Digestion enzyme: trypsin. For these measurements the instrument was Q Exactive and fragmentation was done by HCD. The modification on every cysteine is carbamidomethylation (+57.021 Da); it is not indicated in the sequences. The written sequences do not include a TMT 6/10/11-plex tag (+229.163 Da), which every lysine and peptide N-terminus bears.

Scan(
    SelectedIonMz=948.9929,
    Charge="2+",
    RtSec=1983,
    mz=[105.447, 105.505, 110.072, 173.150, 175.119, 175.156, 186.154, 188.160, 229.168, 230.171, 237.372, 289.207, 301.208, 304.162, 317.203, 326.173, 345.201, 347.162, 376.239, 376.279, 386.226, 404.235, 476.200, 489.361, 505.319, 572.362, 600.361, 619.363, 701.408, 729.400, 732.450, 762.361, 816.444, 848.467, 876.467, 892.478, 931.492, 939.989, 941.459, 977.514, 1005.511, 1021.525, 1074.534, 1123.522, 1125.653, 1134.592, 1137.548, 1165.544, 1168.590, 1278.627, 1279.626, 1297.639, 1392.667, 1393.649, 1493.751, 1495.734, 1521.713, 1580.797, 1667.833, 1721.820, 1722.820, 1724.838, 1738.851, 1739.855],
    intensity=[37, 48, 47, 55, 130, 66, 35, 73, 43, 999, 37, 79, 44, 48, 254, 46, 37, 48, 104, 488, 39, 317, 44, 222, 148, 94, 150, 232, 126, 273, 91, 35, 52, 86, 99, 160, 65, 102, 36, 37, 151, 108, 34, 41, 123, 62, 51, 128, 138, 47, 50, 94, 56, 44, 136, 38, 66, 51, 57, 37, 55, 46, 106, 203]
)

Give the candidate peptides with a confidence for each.
SSPVEFECINEK - very high

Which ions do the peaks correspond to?
376.28 (y1+) | 505.32 (y2+) | 619.36 (y3+) | 732.45 (y4+) | 892.48 (y5+) | 1021.53 (y6+) | 1168.59 (y7+) | 1297.64 (y8+) | 1493.75 (y10+) | 1580.80 (y11+) | 317.20 (b1+) | 404.24 (b2+) | 600.36 (b4+) | 729.40 (b5+) | 876.47 (b6+) | 1005.51 (b7+) | 1165.54 (b8+) | 1278.63 (b9+) | 1392.67 (b10+) | 1521.71 (b11+) | 1279.63 (y8-H2O+) | 386.23 (b2-H2O+) | 289.21 (a1+) | 376.24 (a2+) | 572.36 (a4+) | 701.41 (a5+) | 977.51 (a7+) | 1137.55 (a8+) | 939.99 (precursor-H2O++) | 326.17 (int(PVE)) | 230.17 (cleaved tag)

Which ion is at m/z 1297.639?
The signal at m/z 1297.639 is annotated y8+: the last 8 residues (EFECINEK), charge 1+.